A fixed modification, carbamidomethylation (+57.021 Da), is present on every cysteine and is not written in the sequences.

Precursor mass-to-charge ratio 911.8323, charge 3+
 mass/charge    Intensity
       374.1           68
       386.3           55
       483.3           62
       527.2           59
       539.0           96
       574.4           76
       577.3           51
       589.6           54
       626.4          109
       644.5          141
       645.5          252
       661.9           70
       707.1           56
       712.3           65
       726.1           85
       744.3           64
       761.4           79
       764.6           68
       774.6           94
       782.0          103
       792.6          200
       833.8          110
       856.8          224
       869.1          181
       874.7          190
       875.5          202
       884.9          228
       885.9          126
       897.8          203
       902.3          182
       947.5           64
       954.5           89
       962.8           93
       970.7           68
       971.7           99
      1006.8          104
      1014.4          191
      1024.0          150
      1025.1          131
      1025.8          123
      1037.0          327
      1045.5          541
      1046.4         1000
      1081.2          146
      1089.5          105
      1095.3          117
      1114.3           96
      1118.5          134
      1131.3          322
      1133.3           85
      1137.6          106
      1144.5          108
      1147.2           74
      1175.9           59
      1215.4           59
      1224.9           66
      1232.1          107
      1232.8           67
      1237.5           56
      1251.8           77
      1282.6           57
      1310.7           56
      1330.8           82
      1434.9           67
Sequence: TAVDSGIPLLTNFQVTK[Carbamyl]LFAEAVQK
ID confidence: 0.30
Measured neutral mass: 2732.475 Da
Assigned peaks:
mz,ion
539.0,y9²⁺
574.4,y5
589.6,y10²⁺
626.4,b7-H2O
644.5,b7
645.5,y6
774.6,y7-H2O
792.6,y7
833.8,y14²⁺
962.8,b18-H2O²⁺
971.7,b18²⁺
1037.0,y18-H2O²⁺ or b19-NH3²⁺
1045.5,b19²⁺ or y18²⁺
1232.1,y22²⁺

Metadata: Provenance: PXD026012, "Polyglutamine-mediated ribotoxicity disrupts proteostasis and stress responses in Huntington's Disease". Species listed for the study: Homo sapiens and Mus musculus. Polysome or detergent-resistant aggregate proteins precipitated with methanol-chloroform, reduced, alkylated and trypsin digested in urea. Peptides were separated by nanoLC on a C18 EASY-Spray column and analysed by data-dependent MS/MS on a Q Exactive Plus or Orbitrap Elite. The sample: method: CID, ion trap MS/MS peak list (MaxQuant). Protease for the digest: trypsin. Fragments were measured at unit resolution, so match them within 0.5 m/z.